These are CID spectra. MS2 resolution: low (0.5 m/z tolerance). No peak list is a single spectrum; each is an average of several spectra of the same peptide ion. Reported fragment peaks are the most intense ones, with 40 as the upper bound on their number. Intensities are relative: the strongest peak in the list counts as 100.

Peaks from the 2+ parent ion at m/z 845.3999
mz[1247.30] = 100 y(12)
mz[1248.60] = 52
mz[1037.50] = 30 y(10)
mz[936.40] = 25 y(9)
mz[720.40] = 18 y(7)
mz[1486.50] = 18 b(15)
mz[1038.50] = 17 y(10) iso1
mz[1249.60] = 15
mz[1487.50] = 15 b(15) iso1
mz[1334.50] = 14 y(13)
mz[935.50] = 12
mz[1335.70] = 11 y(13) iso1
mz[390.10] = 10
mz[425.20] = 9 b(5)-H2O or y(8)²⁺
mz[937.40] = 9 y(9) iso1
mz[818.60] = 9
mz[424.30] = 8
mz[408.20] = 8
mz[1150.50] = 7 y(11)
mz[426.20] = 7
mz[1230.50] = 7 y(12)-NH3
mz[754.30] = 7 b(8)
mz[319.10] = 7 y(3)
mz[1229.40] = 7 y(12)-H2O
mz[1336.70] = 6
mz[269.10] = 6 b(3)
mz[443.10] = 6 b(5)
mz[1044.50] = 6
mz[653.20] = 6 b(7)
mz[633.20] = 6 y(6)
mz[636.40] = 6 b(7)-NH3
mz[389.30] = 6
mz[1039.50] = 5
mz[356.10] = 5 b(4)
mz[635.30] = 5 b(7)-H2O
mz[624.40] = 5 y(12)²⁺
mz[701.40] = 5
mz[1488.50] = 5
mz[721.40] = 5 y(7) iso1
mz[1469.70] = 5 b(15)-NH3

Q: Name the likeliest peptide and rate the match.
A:
* PGNSSPITSESNTVDGK, 99%

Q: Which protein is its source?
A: Colicin I receptor (cirA, P17315), residues 304 to 320.

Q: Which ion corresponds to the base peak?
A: m/z 1247.30 is labelled y(12), which refers to the last 12 residues (PITSESNTVDGK), charge 1+.

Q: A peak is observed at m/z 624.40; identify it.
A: mz=624.40; ion=y(12)²⁺; description=the last 12 residues (PITSESNTVDGK), charge 2+

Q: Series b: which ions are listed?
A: b3, b4, b5, b7, b8 and b15.